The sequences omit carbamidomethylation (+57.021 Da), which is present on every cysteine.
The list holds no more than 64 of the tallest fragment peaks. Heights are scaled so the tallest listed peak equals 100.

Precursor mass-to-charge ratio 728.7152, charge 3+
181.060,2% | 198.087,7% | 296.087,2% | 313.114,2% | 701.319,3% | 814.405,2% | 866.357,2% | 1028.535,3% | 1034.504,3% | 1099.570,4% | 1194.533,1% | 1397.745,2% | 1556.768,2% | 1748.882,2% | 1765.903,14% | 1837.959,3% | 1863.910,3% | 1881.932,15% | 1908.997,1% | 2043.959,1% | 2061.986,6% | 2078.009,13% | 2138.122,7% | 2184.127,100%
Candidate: AGFAGDDAPRAVFPS(+27.99)IVGRPR - doubtful
Peaks accounted for:
mz,ion
2184.127,parent
1028.535,y19++
1837.959,y17
1908.997,y18

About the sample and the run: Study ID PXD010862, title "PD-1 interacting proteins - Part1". Sampled organism(s): Mus musculus. Sample details: material: CD4+ effector T cells; extract: Strep-Tactin affinity purification of PD-1 complexes. Peptides were generated by digestion with trypsin. The mass spectrometer was Orbitrap Fusion Lumos. Fragment m/z values are singly charged equivalents where a charge could be assigned, and as recorded otherwise.